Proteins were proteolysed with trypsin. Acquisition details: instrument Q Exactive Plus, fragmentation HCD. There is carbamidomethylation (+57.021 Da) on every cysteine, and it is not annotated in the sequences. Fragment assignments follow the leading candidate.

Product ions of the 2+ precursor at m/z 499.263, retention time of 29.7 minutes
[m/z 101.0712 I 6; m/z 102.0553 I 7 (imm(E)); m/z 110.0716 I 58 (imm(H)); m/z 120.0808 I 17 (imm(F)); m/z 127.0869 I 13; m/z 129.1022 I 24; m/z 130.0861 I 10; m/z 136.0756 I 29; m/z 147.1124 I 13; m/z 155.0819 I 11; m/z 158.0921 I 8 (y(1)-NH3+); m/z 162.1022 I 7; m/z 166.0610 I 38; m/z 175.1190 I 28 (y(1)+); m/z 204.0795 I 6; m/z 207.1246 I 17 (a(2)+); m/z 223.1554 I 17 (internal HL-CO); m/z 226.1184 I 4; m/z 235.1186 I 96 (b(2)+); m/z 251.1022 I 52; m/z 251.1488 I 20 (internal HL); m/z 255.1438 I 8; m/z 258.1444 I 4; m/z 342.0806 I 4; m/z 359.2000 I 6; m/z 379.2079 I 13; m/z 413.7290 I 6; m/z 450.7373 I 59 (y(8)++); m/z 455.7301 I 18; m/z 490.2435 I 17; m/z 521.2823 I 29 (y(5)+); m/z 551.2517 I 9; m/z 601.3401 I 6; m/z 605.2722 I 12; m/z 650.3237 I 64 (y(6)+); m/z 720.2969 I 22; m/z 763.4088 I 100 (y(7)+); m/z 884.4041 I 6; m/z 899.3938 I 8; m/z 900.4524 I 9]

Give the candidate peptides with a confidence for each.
{"PHLEGAAFR": "very high, 99%"}